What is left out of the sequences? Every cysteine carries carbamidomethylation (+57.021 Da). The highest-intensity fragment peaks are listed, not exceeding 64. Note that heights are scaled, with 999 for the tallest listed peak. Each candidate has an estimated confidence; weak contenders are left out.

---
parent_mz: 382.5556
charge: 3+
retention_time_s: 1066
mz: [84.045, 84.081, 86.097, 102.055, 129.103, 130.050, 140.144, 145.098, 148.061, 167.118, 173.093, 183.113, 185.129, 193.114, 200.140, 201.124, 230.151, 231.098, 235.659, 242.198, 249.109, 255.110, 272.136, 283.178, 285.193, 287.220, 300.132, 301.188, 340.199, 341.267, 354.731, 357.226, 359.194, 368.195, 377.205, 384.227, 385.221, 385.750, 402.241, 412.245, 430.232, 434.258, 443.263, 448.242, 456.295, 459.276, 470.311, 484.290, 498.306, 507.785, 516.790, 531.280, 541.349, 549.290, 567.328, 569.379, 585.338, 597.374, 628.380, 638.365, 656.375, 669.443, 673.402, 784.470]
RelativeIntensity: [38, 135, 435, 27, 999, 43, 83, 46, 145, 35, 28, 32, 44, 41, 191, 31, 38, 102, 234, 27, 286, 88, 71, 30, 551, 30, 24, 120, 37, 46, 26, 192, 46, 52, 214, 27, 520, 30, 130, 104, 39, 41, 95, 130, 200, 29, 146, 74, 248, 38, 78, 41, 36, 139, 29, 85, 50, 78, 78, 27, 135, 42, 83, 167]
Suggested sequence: LDRLVTAKTE
Estimated probability: 99%
Modifications: none; Chemical formula: C49H88N14O17; Explained intensity: 48%; Cleavages seen: 9 of 9; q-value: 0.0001; Source protein: Nucleolar protein 12 (NOL12, Q9UGY1); Position in protein: 85-94; Precursor neutral mass: 1144.645 Da; Order taken from the database: none
Annotated peaks: y(1) = 148.06; y(2) = 249.11; y(3) = 377.21; y(4) = 448.24; y(5) = 549.29; y(8)²⁺ = 459.28; y(9)²⁺ = 516.79; b(3) = 385.22; b(3)²⁺ = 193.11; b(4) = 498.31; b(5) = 597.37; y(1)-H2O = 130.05; y(2)-H2O = 231.10; y(3)-H2O = 359.19; y(4)-H2O = 430.23; y(5)-H2O = 531.28; y(9)-H2O²⁺ = 507.79; b(3)-NH3 = 368.20; a(2) = 201.12; a(3) = 357.23; a(4) = 470.31; a(5) = 569.38; TAK-H2O internal = 283.18; TAK internal = 301.19; DRLV internal = 484.29; immonium E-H2O = 84.05; immonium K-NH3 = 84.08; immonium L/I = 86.10; immonium E = 102.06

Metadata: Species of origin: Homo sapiens. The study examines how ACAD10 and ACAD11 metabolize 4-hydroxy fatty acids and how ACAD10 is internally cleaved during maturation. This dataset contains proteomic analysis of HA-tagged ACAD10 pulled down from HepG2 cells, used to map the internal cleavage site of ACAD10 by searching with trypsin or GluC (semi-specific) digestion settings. Recorded for this sample: material: cell lysate affinity pull-down; extract: anti-HA pull-down. The protein sample was treated with Glu-C for digestion. The measurements used Orbitrap Fusion Lumos as the mass spectrometer and HCD for fragmentation.